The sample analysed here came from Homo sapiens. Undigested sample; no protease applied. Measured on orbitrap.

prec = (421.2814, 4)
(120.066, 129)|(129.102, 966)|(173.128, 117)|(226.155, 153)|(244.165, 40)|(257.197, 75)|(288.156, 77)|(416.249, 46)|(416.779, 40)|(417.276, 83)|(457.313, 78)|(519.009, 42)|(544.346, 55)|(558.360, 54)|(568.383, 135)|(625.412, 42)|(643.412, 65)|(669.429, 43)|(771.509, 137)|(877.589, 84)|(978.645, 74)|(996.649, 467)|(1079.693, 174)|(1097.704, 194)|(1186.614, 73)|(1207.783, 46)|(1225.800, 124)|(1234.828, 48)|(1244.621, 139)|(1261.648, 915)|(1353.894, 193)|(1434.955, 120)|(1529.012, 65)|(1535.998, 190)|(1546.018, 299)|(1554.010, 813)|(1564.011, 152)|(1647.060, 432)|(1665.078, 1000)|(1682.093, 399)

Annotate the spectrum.
120.066 = y1 +T, 288.156 = y3 +PA, 416.249 = y4 +K, 544.346 = y5 +K, 643.412 = y6 +V, 771.509 = y7 +K, 996.649 = y9 +PK, 1097.704 = y10 +T, 1225.800 = y11 +K, 1353.894 = y12 +K, 1554.010 = y14 +SI, 457.313 = b4, 978.645 = y9-H2O, 1079.693 = y10-H2O, 1207.783 = y11-H2O, 1535.998 = y14-H2O, 568.383 = b5-NH3, 669.429 = b6-NH3, 1546.018 = b14-NH3, 416.779 = precursor-H2O++++, 226.155 = internal PK, 257.197 = internal KK

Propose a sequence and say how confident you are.
1. KSIKKTPKKVKKPAT - secure, 99%

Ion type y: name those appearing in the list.
y1, y3, y4, y5, y6, y7, y9, y10, y11, y12 and y14.